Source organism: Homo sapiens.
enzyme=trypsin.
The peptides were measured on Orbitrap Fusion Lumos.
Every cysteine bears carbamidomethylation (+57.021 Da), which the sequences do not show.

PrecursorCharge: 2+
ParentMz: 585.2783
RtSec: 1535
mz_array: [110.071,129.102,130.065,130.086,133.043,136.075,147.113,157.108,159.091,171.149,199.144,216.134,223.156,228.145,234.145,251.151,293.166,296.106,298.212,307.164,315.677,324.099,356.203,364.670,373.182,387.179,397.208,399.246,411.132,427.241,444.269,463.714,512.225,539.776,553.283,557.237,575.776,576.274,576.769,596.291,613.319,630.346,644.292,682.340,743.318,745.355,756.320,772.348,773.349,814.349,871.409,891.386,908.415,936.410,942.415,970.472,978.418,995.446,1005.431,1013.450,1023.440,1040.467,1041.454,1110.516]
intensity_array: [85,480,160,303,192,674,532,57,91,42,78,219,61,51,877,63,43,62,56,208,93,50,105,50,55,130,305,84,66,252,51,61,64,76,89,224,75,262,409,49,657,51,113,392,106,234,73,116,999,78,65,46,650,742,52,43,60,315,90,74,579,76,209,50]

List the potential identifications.
RAQAWCYSK
Match confidence: almost certain

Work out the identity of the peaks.
| m/z | ion |
|---|---|
| 773.349 | b6 |
| 234.145 | y2 |
| 936.410 | b7 |
| 136.075 | immonium Y |
| 613.319 | b5 |
| 908.415 | a7 |
| 1023.440 | b8 |
| 147.113 | y1 |
| 129.102 | y1-H2O |
| 576.769 | prec-NH3²⁺ |
| 995.446 | y8-H2O |
| 397.208 | y3 |
| 130.086 | y1-NH3 |
| 576.274 | prec-H2O²⁺ |
| 427.241 | b4 |
| 745.355 | a6 |
| 557.237 | y4 |
| 216.134 | y2-H2O |
| 307.164 | b5²⁺ |
| 133.043 | immonium C(cam) |
| 387.179 | b6²⁺ |
| 743.318 | y5 |
| 356.203 | b3 |
| 159.091 | immonium W |
| 1005.431 | b8-H2O |
| 399.246 | a4 |
| 814.349 | y6 |
| 1013.450 | y8 |
| 756.320 | b6-NH3 |
| 411.132 | CYS internal |
| 512.225 | b8²⁺ |
| 296.106 | CY-CO internal |
| 942.415 | y7 |
| 228.145 | b2 |
| 324.099 | CY internal |
| 596.291 | b5-NH3 |

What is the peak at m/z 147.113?
You are looking at y1 at m/z 147.113, which corresponds to the last residue (K), charge 1+.

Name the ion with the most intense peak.
It is b6 at m/z 773.349: the first 6 residues (RAQAWC), charge 1+.

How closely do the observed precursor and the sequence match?
The theoretical value, m/z 585.2797, yields a relative error of -2.3 ppm.

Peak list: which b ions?
b2, b3, b4, b5, b6, b7 and b8.